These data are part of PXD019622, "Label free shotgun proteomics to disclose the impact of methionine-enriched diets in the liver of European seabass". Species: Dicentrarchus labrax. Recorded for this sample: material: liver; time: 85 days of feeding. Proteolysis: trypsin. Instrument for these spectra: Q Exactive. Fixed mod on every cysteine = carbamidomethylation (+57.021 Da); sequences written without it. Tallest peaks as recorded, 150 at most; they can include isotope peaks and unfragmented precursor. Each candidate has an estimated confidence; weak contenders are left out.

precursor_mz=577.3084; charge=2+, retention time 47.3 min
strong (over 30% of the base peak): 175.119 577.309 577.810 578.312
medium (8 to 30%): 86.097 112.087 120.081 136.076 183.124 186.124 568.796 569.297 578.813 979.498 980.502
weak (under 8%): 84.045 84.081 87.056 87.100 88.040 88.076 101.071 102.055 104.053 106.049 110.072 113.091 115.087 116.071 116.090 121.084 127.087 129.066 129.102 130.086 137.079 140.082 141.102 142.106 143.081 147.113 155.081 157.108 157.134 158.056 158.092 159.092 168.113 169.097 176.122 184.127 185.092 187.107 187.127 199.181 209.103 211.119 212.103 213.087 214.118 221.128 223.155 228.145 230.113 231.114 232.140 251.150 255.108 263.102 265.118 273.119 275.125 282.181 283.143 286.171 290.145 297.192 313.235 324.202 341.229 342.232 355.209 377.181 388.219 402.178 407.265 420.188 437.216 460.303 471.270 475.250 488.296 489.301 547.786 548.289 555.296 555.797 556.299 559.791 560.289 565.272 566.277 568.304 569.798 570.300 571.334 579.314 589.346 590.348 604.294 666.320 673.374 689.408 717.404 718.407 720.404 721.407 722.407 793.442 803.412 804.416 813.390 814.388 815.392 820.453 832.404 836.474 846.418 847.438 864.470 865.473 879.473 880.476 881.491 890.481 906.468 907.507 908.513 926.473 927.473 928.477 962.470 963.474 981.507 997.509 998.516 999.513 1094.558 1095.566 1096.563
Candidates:
1. RAIFTQFDR	99%
Modifications: none; Theoretical neutral mass: 1152.6040 Da; Precursor error: -1.5 ppm; Share of listed intensity explained: 74%; Bond coverage: 8 of 8; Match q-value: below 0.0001; Species: Dicentrarchus labrax
Peak annotations:
mz,ion
577.810,p²⁺ isotope
577.309,p²⁺
175.119,y1
578.312,p²⁺ 2nd isotope
569.297,p-NH3²⁺ isotope
568.796,p-NH3²⁺
120.081,F immonium
86.097,L/I immonium
979.498,b8
112.087,R-NH3 immonium
578.813,p²⁺ 3rd isotope
980.502,b8 isotope
569.798,p-NH3²⁺ 2nd isotope
157.108,y1-H2O
998.516,y8 isotope
997.509,y8
158.092,y1-NH3
273.119,y2-NH3
211.119,b2-NH3
84.045,Q-NH3 immonium
717.404,b6
101.071,Q immonium
420.188,y3-NH3
488.296,b4
981.507,b8 2nd isotope
176.122,y1 isotope
212.103,internal-TQ-H2O
813.390,y6
589.346,b5
341.229,b3
926.473,y7
927.473,y7 isotope
718.407,b6 isotope
814.388,y6 isotope
230.113,internal-TQ
313.235,a3
88.040,D immonium
666.320,y5
962.470,b8-NH3
568.304,p-H2O²⁺
836.474,a7
590.348,b5 isotope
263.102,internal-FD
999.513,y8 2nd isotope
460.303,a4
689.408,a6
290.145,y2
228.145,b2
87.100,L/I immonium isotope
570.300,p-NH3²⁺ 3rd isotope
377.181,internal-FTQ
489.301,b4 isotope
283.143,y4²⁺
121.084,F immonium isotope
437.216,y3
113.091,R-NH3 immonium isotope
864.470,b7
815.392,y6 2nd isotope
286.171,b5-H2O²⁺
342.232,b3 isotope
571.334,b5-H2O
847.438,b7-NH3
231.114,internal-TQ isotope
565.272,y4
928.477,y7 2nd isotope
471.270,b4-NH3
324.202,b3-NH3